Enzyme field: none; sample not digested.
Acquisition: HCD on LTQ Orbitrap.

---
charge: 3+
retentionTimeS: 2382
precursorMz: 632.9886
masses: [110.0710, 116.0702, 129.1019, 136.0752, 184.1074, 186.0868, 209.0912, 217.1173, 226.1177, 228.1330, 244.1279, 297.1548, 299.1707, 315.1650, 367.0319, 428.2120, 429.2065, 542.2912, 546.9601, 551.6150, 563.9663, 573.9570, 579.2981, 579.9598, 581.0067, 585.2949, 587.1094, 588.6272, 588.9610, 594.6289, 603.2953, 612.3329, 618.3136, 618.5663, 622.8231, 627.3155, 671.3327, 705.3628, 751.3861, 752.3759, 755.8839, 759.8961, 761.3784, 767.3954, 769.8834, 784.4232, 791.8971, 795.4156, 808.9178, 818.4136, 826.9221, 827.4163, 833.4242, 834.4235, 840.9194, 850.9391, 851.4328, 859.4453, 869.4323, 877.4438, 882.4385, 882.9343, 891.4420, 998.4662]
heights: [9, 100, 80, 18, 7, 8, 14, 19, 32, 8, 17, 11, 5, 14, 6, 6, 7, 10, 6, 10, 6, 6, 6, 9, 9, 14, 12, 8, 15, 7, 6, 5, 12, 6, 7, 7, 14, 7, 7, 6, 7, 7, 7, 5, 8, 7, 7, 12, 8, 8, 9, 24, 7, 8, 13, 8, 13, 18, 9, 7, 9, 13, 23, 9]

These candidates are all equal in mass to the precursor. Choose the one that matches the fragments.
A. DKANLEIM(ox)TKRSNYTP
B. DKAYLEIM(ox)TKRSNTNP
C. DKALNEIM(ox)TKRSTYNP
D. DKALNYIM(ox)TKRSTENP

Answer: A

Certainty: confident
Annotation: y1+ = 116.0702 | y2+ = 217.1173 | y13++ = 791.8971 | y14++ = 827.4163 | b2+ = 244.1279 | b3+ = 315.1650 | b4+ = 429.2065 | b5+ = 542.2912 | b6+ = 671.3327 | b7+ = 784.4232 | b14++ = 840.9194 | b15++ = 891.4420 | y13-CH4SO++ = 759.8961 | y14-CH4SO++ = 795.4156 | y14-H2O++ = 818.4136 | b2-H2O+ = 226.1177 | b3-H2O+ = 297.1548 | b7-NH3+ = 767.3954 | b15-H2O++ = 882.4385 | b15-NH3++ = 882.9343 | p-NH3+++ = 627.3155 | internal-AN = 186.0868 | internal-NL = 228.1330 | internal-ANL = 299.1707 | internal-ANLE = 428.2120 | immonium Y = 136.0752